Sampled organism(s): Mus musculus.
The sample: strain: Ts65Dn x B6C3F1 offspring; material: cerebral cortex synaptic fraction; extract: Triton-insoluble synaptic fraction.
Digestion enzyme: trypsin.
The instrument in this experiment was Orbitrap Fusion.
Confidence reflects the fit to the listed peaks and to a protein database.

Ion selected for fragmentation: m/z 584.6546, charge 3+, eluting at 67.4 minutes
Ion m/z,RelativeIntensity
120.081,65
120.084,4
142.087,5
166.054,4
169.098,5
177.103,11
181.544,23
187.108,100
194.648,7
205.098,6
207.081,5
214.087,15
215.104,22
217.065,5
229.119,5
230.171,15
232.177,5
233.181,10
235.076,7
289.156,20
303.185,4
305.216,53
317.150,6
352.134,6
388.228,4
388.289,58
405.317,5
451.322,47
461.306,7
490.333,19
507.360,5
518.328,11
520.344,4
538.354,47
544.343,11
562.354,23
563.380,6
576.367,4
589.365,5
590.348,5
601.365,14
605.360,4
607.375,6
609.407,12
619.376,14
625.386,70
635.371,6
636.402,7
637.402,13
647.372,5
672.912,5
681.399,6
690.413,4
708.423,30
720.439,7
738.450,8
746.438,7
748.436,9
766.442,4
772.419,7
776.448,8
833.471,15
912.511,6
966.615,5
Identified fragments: 120.081 is imm(F); 177.103 is internal GF-CO; 187.108 is a(2); 205.098 is internal GF; 207.081 is internal M(ox)S-CO; 215.104 is b(2); 217.065 is internal M(ox)S-H2O; 229.119 is internal VE; 235.076 is internal M(ox)S; 305.216 is tag ion; 352.134 is internal GFM(ox); 451.322 is y(1); 490.333 is internal K(tmtpro)G; 520.344 is y(2)-H2O; 538.354 is y(2); 544.343 is internal EK(tmtpro)-H2O; 562.354 is internal EK(tmtpro); 601.365 is internal EK(tmtpro)G-H2O; 607.375 is y(3)-H2O; 619.376 is internal EK(tmtpro)G; 625.386 is y(3); 637.402 is internal K(tmtpro)GF; 708.423 is y(4)-CH4SO; 766.442 is internal EK(tmtpro)GF; 772.419 is y(4); 776.448 is b(4); 833.471 is b(5); 912.511 is y(6)-CH4SO
Peptide matches:
* DVEK(tmtpro)GFM(ox)SSK(tmtpro): 99%
Calculated mass: 1750.9421 Da
Cleavages seen: 7 of 9
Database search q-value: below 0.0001
Measured neutral mass: 1750.942 Da
Residues the ladder does not order: D1-V2, E3-K4